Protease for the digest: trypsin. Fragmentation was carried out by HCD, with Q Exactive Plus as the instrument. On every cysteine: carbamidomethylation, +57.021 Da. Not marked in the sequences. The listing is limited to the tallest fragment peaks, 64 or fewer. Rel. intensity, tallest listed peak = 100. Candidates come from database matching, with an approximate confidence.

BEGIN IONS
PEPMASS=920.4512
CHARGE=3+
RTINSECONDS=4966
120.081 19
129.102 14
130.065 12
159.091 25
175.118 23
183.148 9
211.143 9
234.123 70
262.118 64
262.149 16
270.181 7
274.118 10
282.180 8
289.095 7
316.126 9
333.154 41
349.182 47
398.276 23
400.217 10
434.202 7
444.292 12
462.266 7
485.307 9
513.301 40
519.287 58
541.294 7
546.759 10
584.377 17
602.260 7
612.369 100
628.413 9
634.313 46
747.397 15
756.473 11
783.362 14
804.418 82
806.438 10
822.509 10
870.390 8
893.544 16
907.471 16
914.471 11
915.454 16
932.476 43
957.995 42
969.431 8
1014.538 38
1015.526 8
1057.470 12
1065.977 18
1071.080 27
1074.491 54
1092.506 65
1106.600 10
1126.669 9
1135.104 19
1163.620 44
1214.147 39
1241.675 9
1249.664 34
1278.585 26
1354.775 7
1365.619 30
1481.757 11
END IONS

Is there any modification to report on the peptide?
No modifications to list.

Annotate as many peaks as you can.
175.12 is y(1), 262.15 is y(2), 349.18 is y(3), 462.27 is y(4), 519.29 is y(5), 634.31 is y(6), 747.40 is y(7), 804.42 is y(8), 932.48 is y(9), 1092.51 is y(10), 546.76 is y(10)(2+), 1278.59 is y(11), 1365.62 is y(12), 1074.49 is y(20)(2+), 400.22 is b(4), 513.30 is b(5), 612.37 is b(6), 822.51 is b(8), 893.54 is b(9), 1481.76 is b(15), 914.47 is y(9)-18, 915.45 is y(9)-17, 1065.98 is y(20)-17(2+), 485.31 is a(5), 584.38 is a(6), 183.15 is internal PL-28, 211.14 is internal PL, 270.18 is internal GLV, 274.12 is internal SW, 282.18 is internal PLA, 289.10 is internal CQ, 316.13 is internal SNN, 398.28 is internal KGLV, 159.09 is immonium W

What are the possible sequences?
VDKGLVPLAGSNNESWCQGLDGLSSR [very high, 99%]
Another precursor seems to contribute: NFATGGALLTSDQELDQNKQALGLVR [z=3] - 262.12 is b(2), 333.15 is b(3), 434.20 is b(4), 444.29 is y(4), 628.41 is y(6), 756.47 is y(7), 1126.67 is y(10), 1354.78 is y(12)